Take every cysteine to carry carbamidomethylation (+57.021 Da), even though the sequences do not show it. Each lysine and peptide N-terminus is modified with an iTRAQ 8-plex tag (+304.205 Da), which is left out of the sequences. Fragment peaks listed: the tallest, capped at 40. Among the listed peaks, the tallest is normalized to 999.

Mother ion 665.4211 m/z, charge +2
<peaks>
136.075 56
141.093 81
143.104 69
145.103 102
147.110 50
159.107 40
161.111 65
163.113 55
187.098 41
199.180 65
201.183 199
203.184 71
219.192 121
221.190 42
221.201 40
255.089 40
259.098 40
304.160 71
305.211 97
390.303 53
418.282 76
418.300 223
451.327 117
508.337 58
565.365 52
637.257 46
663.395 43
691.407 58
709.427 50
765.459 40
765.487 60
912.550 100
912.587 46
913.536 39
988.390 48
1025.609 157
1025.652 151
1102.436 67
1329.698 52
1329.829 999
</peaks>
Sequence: LFGSIGK
Match confidence: 95%
Modified residues: only the fixed ones; Elemental formula: C48[13C]14H104N14[15N]2O15; Calculated monoisotopic mass: 1328.8277 Da; Mass error: -0.1 ppm; Intensity explained: 20%; Cleavages seen: 5 of 6; Source protein: Pyrroline-5-carboxylate reductase (Ahy_A06g026881, A0A445CM34); Organism: Arachis hypogaea; Observed mass: 1328.828 Da; Stretches of unproven order: G3-S4
Matched peaks: 451.327 y1, 508.337 y2, 765.487 y5, 912.550 y6, 418.300 b1, 565.365 b2, 709.427 b4, 691.407 b4-H2O, 390.303 a1

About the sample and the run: The origin of the sample is Arachis hypogaea. Experimental condition: run type: fraction series; material: shell; extract: high-pH reversed-phase peptide fraction; itraq channels: mixed treatment conditions. Protease used: trypsin. Instrument of acquisition: TripleTOF 5600.